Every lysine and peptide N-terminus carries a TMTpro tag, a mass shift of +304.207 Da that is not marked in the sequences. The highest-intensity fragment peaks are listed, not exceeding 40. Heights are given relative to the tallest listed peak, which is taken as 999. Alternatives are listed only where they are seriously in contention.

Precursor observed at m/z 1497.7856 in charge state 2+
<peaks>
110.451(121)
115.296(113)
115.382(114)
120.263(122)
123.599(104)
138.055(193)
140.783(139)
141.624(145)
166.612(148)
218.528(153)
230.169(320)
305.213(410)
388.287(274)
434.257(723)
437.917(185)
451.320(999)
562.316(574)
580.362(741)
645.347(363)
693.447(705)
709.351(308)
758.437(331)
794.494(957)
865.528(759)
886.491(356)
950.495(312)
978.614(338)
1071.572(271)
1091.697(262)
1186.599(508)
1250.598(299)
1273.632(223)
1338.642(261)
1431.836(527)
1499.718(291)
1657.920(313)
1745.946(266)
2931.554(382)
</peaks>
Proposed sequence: EQM(+15.99)IQGQDSPEPDQLLATLEK
Posterior probability: 0.99
Elemental formula: C116[13C]14H214N28[15N]4O45S; Precursor error: +1.8 ppm; Intensity explained: 73%; Backbone bonds with an ion: 14 of 20; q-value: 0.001; Neutral mass: 2993.557 Da; Residues the ladder does not order: I4-Q5, G6-D8, P10-E11, P12-Q14
Fragment annotation: 451.320 [y1], 794.494 [y4], 865.528 [y5], 580.362 [y2], 434.257 [b1], 693.447 [y3], 562.316 [b2], 1431.836 [y10], 1186.599 [b8-64], 305.213 [intact tag], 886.491 [b5-64], 978.614 [y6], 758.437 [b4-64], 1657.920 [y12], 950.495 [b5], 709.351 [b3], 1250.598 [b8], 1071.572 [b7-64], 1091.697 [y7], 1273.632 [b9-64]

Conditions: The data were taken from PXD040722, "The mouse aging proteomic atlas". In terms of species, the sample is from Mus musculus. Experimental condition: strain: C57BL/6J; genotype: wild type; mixed in run: ages 6, 15, 24 and 30 months. Cleavage enzyme: trypsin. Acquisition instrument: Orbitrap Fusion Lumos.